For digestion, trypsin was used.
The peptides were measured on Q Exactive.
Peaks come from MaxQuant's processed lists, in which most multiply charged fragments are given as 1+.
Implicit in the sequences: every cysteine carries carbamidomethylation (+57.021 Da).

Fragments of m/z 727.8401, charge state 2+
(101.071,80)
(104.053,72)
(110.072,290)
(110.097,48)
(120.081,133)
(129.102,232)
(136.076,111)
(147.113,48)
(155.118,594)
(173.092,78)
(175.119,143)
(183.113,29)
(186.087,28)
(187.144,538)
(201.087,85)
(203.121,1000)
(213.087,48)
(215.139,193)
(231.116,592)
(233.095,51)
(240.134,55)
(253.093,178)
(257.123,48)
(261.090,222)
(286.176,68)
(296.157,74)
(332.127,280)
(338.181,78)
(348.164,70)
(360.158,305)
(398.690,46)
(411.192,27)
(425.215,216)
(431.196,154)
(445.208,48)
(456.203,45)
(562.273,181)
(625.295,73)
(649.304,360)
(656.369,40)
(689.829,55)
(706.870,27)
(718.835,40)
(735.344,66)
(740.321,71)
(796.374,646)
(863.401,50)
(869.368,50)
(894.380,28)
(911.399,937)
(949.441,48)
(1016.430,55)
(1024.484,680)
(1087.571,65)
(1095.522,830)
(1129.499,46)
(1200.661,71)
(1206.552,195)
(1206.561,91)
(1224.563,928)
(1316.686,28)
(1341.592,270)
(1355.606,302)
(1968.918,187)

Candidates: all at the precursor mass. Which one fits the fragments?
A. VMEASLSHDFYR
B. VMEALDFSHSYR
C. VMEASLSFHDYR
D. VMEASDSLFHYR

B

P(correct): 99%
Labelled peaks: M immonium 104.053 | H immonium 110.072 | F immonium 120.081 | Y immonium 136.076 | int. EA-CO 173.092 | y1 175.119 | int. EA 201.087 | a2 203.121 | b2 231.116 | int. ME-CO 233.095 | int. ME 261.090 | int. MEA 332.127 | y2 338.181 | b3 360.158 | y6 2+ 398.690 | y3 425.215 | b4 431.196 | int. MEAL 445.208 | y7 2+ 456.203 | y4 562.273 | y5 649.304 | precursor-H2O 2+ 718.835 | y6 796.374 | y7-NH3 894.380 | y7 911.399 | y8 1024.484 | y9 1095.522 | y10-H2O 1206.552 | y10 1224.563 | y11 1355.606